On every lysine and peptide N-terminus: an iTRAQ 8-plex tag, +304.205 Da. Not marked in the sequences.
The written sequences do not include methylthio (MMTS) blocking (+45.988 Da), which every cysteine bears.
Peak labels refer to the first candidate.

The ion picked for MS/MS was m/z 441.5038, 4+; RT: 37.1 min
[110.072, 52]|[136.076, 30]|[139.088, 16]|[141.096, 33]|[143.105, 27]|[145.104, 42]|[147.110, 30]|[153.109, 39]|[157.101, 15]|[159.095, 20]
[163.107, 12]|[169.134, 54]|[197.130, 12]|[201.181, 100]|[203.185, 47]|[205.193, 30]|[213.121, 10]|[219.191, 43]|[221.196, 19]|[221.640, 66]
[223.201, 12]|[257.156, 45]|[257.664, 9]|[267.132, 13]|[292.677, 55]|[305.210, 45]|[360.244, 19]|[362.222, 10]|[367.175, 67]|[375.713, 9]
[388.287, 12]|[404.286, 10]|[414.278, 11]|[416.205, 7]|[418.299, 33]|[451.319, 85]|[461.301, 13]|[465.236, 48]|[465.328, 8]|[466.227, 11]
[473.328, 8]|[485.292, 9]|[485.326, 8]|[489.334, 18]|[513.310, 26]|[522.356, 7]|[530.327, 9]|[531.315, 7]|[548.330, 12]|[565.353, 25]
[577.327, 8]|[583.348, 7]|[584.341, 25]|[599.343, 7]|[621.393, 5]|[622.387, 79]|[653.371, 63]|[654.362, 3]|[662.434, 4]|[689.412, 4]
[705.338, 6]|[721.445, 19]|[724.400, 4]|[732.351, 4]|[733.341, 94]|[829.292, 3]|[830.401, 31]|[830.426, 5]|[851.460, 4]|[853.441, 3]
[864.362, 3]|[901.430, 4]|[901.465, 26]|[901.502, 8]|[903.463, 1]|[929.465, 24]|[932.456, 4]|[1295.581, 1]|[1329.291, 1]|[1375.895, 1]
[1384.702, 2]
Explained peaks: 451.319 [y1 +K], 565.353 [y2 +N], 622.387 [y3 +G], 721.445 [y4 +V], 221.640 [b1 2+ +H], 513.310 [b2 +A], 257.156 [b2 2+], 584.341 [b3 +A], 292.677 [b3 2+], 733.341 [b4 +C], 367.175 [b4 2+], 830.401 [b5 +P], 929.465 [b6 +V], 465.236 [b6 2+], 548.330 [y2-NH3], 414.278 [a1], 901.465 [a6], 169.134 [internal PV-CO], 197.130 [internal PV], 110.072 [imm H], 305.210 [intact tag]
Call: HAACPVLVGNK [firm, 99%]
Modified residues: only the fixed ones | Formula: C63[13C]14H131N21[15N]2O19S2 | Calculated mass: 1761.9843 Da | Mass error: +1.0 ppm | Cleavages seen: 10 of 10 | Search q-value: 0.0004 | Species: Homo sapiens

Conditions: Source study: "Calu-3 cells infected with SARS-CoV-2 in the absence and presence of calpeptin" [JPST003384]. The sample under study is from Homo sapiens. Sample details: strain: Calu-3; material: cells. For digestion, trypsin was used. For these measurements the instrument was TripleTOF 5600.